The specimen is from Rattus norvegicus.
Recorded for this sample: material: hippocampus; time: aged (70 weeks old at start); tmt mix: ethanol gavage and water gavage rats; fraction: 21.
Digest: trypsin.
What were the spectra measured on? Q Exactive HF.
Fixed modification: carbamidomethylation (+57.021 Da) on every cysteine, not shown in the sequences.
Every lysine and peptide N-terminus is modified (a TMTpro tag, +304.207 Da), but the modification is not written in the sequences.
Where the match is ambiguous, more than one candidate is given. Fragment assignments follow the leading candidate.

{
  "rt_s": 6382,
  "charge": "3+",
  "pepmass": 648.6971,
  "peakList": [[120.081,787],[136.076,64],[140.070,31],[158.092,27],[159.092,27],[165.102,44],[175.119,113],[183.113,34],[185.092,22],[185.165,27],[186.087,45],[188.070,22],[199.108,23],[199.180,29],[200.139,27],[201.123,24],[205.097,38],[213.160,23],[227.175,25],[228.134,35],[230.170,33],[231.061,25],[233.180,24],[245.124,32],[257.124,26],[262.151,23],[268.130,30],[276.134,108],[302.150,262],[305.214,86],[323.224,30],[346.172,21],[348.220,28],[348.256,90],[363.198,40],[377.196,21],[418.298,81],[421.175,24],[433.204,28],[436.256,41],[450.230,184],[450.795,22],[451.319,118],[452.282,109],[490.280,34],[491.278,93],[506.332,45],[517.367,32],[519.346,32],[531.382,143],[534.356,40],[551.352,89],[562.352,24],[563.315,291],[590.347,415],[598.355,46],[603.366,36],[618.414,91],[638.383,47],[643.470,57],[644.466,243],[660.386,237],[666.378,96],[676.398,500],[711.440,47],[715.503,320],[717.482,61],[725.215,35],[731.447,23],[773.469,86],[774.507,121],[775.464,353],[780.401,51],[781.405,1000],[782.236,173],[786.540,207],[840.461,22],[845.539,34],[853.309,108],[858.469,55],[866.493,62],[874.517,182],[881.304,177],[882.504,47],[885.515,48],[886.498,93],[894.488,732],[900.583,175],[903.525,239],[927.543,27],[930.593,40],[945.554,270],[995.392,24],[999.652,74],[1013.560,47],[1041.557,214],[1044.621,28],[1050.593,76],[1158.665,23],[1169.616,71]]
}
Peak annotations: b4 781.405, F immonium 120.081, b5 894.488, y6 676.398, y7 775.464, y5 563.315, y8 903.525, b6 1041.557, y4 450.230, y1 175.119, b1 452.282, internal-FQ 276.134, b3 666.378, y8-NH3 886.498, b2 551.352, tag ion 305.214, y9 1050.593, b7 1169.616, a5 866.493, y8-H2O 885.515, a3 638.383, a6 1013.560, y3 363.198, internal-QV 228.134, internal-LS-H2O 183.113, y2-NH3 245.124, internal-IL-CO 199.180, y4-NH3 433.204, internal-QV-CO 200.139, internal-VI-CO 185.165, y1-NH3 158.092, internal-IL 227.175, internal-DD 231.061, internal-LS 201.123, y2 262.151, internal-VI 213.160, y3-NH3 346.172
Top candidate: FVDDLFQVILSTSR, probability 99%
Modified residues: only the fixed ones; Molecular formula: C83[13C]7H143N19[15N]2O26; Calculated monoisotopic mass: 1943.0689 Da; Precursor error: +0.3 ppm; Matched intensity: 53%; Order not shown by the fragments: none